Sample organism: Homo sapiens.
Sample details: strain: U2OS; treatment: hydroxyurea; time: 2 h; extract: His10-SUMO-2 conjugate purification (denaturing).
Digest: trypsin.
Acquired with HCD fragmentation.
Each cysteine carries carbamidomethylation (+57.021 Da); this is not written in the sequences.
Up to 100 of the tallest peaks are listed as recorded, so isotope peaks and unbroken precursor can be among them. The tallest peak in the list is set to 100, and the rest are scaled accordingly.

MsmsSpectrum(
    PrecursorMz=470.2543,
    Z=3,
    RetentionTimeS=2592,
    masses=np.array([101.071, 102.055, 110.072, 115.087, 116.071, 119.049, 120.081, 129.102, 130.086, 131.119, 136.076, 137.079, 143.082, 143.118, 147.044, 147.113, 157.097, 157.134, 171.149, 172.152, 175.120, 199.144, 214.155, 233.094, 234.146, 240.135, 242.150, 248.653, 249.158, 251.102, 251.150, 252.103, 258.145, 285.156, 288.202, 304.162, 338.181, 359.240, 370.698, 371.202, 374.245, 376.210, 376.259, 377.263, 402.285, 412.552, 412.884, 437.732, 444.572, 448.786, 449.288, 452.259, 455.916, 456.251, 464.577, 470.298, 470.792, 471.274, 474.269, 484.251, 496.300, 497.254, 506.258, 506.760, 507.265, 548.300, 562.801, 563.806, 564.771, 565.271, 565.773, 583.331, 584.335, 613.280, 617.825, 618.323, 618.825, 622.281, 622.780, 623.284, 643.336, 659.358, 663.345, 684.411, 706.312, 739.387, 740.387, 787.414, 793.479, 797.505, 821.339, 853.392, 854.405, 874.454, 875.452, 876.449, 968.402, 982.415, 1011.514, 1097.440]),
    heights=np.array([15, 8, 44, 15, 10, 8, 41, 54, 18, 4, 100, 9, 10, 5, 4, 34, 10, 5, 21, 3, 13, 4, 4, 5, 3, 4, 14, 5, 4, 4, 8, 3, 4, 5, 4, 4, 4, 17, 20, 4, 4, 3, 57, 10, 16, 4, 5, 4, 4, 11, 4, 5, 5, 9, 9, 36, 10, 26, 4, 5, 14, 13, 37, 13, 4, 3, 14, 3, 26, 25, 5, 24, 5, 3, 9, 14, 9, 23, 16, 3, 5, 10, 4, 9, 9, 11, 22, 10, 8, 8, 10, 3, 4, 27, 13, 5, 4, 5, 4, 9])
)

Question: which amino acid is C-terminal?
R, that is, arginine.

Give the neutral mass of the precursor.
1407.741 Da; that is (m/z − 1.00728) times 3.

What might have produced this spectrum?
(carb)-LQIHSQYHAIR (99%)

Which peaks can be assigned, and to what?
[(175.120, "y1"), (288.202, "y2"), (359.240, "y3"), (496.300, "y4"), (248.653, "y4 2+"), (659.358, "y5"), (787.414, "y6"), (874.454, "y7"), (437.732, "y7 2+"), (1011.514, "y8"), (506.258, "y8 2+"), (562.801, "y9 2+"), (157.097, "b1"), (285.156, "b2"), (617.825, "b10 2+"), (240.135, "y4-NH3 2+"), (497.254, "y8-H2O 2+"), (618.323, "y10-NH3 2+"), (129.102, "a1"), (464.577, "precursor-NH3 3+"), (338.181, "internal IHS"), (101.071, "imm. Q"), (110.072, "imm. H"), (136.076, "imm. Y"), (137.079, "imm. Y 13C"), (506.760, "y8 2+ 13C"), (507.265, "y8 2+ 13C2"), (618.825, "y10-NH3 2+ 13C"), (875.452, "y7 13C"), (876.449, "y7 13C2")]

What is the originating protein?
Zinc finger homeobox protein 4 (ZFHX4, Q86UP3), residues 1367 to 1377.

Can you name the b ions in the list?
b1, b2 and b10.

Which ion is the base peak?
Assignment for m/z 136.076: imm. Y, i.e. the immonium ion of tyrosine.

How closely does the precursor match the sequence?
The expected m/z is 470.2530, making the error +2.8 ppm.